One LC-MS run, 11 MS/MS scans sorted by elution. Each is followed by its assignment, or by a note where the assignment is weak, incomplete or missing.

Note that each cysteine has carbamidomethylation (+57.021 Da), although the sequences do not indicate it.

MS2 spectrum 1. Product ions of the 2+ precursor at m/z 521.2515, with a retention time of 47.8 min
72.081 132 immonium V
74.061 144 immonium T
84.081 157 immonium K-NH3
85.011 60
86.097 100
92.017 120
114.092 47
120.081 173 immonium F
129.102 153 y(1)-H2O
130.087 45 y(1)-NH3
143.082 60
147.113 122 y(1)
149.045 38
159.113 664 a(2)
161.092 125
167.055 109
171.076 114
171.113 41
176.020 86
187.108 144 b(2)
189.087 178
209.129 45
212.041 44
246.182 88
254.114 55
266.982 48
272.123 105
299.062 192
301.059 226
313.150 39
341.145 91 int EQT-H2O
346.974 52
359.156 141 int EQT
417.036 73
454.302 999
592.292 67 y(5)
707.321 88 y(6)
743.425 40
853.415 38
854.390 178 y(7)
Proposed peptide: SVFDEQTSK picked at isotope +1 85%
Share of listed intensity explained: 42%
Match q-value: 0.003

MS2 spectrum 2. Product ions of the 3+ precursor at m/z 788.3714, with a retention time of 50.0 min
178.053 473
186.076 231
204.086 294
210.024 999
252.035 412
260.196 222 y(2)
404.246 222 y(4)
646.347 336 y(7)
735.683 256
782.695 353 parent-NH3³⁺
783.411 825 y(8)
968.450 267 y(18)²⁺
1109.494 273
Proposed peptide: TGGPN[Deamidated]GSIRNEEEHTHGANSGLK 55%

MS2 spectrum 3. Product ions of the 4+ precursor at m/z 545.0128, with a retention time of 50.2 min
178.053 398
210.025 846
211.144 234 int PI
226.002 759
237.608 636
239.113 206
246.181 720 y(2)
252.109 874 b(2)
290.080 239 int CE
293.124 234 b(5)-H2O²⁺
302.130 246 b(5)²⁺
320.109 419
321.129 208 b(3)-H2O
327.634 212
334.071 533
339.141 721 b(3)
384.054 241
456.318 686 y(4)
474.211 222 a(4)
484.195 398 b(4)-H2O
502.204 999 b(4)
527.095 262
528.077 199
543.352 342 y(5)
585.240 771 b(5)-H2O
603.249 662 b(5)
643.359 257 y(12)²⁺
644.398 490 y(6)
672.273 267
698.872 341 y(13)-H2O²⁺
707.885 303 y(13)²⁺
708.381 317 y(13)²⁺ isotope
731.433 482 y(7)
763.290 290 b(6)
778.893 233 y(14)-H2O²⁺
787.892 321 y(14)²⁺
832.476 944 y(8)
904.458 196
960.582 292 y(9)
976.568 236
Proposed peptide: HNSYTCEATH[Oxidation]KTSTSPIVK 65%

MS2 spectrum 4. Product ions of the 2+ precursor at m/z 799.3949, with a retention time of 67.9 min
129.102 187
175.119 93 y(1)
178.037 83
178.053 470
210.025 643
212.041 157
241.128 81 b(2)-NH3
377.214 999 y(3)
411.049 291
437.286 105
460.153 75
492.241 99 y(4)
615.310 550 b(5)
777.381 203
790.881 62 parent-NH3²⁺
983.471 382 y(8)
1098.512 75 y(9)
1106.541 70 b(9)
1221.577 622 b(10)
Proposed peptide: TRLEDSIYQN[Deamidated]TTR 90%
Error: +0.6 ppm
Share of listed intensity explained: 58%
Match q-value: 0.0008

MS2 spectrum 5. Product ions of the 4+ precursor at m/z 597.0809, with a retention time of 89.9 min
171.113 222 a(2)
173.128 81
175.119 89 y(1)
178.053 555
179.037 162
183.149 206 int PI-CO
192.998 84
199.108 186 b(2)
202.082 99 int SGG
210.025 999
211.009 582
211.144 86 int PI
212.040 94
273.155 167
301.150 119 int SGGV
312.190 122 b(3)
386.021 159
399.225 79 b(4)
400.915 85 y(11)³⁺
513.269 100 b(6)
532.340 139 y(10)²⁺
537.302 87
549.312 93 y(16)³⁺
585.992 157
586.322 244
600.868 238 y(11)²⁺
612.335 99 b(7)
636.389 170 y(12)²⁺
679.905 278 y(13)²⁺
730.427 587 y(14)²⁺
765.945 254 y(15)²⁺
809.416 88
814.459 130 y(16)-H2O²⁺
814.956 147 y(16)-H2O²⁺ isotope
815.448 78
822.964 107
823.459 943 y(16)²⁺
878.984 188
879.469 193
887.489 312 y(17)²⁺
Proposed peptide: TPISGGVQN[Deamidated]ATSAHALPRPALAVR 90%; or TPISGGVQ[Deamidated]NATSAHALPRPALAVR 5%
The peaks do not settle the modification site.
Error: +0.9 ppm
Share of listed intensity explained: 54%
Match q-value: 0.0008

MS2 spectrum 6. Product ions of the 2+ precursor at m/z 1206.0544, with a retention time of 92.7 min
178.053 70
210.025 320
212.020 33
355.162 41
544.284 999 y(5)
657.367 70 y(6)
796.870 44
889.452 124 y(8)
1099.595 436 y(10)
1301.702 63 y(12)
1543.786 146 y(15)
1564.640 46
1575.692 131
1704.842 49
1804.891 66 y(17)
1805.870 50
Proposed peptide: NSSDTTTCGGQTTPITMIPGSQR picked at isotope +1 90%
Share of listed intensity explained: 71%
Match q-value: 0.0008

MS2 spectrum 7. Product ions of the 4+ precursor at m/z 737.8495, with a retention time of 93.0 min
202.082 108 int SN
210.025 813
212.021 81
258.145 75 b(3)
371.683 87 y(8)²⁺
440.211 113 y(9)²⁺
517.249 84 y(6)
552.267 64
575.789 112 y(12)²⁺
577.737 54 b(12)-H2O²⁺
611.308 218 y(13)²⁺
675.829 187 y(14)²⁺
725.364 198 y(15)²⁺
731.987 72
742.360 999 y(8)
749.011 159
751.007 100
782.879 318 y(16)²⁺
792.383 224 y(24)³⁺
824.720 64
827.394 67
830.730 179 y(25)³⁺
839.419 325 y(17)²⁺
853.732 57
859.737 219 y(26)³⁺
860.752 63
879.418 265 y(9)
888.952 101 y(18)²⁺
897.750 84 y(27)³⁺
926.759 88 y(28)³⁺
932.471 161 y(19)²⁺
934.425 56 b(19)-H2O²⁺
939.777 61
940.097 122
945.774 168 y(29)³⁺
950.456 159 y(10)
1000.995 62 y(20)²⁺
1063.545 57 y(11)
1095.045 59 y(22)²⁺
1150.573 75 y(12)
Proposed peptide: LGSNSN[Deamidated]GETSHSVIDVEASLAHPQGGGGNR 75%; or LGSN[Deamidated]SNGETSHSVIDVEASLAHPQGGGGNR 15%
The peaks do not settle the modification site.

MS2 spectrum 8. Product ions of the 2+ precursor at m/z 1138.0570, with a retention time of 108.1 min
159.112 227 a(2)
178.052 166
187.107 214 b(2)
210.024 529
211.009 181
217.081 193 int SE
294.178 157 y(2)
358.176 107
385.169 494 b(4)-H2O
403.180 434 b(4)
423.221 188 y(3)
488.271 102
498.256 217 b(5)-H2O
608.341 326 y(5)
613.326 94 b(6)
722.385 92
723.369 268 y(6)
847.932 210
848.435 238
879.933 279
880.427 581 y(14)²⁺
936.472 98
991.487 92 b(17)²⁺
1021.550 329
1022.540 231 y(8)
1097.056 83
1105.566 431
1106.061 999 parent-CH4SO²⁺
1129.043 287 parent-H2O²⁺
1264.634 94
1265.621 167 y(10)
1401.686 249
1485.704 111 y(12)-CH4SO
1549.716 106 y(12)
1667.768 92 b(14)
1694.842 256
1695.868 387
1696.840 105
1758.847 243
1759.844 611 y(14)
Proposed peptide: SVSELPIM[Oxidation]HQDWLN[Deamidated]GKEFK 95%
Error: +0.2 ppm
Share of listed intensity explained: 59%

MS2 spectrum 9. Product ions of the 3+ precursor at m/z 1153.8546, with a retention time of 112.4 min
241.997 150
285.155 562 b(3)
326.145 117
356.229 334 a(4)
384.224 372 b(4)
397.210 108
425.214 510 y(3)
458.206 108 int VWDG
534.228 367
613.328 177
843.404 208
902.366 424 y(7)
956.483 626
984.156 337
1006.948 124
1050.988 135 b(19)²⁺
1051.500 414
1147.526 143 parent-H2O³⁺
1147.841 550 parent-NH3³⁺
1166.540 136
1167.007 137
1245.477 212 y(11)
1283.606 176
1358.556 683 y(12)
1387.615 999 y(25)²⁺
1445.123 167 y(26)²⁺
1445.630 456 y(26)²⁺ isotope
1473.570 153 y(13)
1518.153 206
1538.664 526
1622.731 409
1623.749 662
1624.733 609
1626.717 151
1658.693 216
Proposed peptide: GLNVWDGFTHRYPEKGGADLGNGDTTCDSYR picked at isotope +1 90%
Share of listed intensity explained: 50%
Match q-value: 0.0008

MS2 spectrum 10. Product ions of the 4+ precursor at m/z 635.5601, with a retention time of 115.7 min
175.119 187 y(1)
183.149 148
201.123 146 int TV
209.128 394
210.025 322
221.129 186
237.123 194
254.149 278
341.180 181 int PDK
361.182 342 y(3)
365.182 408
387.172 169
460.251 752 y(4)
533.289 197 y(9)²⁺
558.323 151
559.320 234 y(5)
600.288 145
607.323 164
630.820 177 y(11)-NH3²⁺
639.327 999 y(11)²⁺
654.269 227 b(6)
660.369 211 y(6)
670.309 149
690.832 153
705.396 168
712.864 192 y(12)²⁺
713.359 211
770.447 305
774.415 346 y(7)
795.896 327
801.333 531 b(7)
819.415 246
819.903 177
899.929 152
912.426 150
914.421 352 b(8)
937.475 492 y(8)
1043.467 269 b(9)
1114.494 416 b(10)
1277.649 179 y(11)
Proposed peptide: MANAHEFIEAFPDKYNTVVGER picked at isotope +1 99%
Share of listed intensity explained: 58%
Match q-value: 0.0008

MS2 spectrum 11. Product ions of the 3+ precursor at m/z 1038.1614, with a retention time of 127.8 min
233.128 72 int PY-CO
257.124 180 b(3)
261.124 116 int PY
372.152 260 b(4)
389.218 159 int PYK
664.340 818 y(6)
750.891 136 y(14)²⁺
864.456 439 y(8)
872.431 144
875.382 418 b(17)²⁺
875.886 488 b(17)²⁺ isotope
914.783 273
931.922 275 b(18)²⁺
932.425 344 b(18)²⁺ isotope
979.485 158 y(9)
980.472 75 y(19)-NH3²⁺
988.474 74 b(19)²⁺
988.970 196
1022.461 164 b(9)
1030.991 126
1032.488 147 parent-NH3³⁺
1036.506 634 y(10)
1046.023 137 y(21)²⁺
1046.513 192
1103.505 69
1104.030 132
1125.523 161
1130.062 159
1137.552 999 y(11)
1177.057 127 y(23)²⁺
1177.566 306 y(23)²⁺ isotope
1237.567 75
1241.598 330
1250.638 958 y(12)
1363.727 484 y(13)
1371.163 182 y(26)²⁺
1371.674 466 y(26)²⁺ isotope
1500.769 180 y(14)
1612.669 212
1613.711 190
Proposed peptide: NAADPYKFDGGNSAGFHLLTGDTVPASFSR 90%
Error: -2.0 ppm
Share of listed intensity explained: 80%
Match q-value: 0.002

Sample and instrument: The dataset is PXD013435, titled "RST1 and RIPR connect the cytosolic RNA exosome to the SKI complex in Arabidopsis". The sample analysed here came from Arabidopsis thaliana. Digestion was done with trypsin. Recorded on Q Exactive.